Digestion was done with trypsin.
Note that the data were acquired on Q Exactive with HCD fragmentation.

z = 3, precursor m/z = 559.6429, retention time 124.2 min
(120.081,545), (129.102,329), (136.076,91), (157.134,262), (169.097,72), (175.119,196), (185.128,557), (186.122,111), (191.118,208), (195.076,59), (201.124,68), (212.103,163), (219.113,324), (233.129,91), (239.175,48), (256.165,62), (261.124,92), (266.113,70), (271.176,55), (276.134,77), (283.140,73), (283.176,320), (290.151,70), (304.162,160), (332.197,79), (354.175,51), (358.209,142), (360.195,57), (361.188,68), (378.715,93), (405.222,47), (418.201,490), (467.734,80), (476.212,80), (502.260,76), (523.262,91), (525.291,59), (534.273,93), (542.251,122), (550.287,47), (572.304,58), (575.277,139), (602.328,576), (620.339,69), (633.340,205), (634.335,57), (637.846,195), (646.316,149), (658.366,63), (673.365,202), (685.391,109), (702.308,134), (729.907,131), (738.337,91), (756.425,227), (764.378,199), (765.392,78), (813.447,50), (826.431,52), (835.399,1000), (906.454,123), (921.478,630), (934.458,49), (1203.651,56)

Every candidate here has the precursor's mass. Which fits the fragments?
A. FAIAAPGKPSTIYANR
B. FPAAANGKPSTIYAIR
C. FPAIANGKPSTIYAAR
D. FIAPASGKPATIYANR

Option A.

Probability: 0.99
Fragment annotation: {"120.081": "imm. F", "136.076": "imm. Y", "175.119": "y1", "191.118": "a2", "219.113": "b2", "256.165": "internal-AIA", "283.176": "internal-PGK", "332.197": "b3", "360.195": "y3", "523.262": "y4", "525.291": "y9^2", "602.328": "y11^2", "637.846": "y12^2", "673.365": "y13^2", "729.907": "y14^2", "756.425": "y15-H2O^2", "921.478": "y8", "1203.651": "y11"}
Probably co-isolated: NPAAMVEVMR/2 at m/z 559.28, with b2 212.103, b3 283.140, b4 354.175, y4 534.273, y5 633.340, y6 764.378, y8 906.454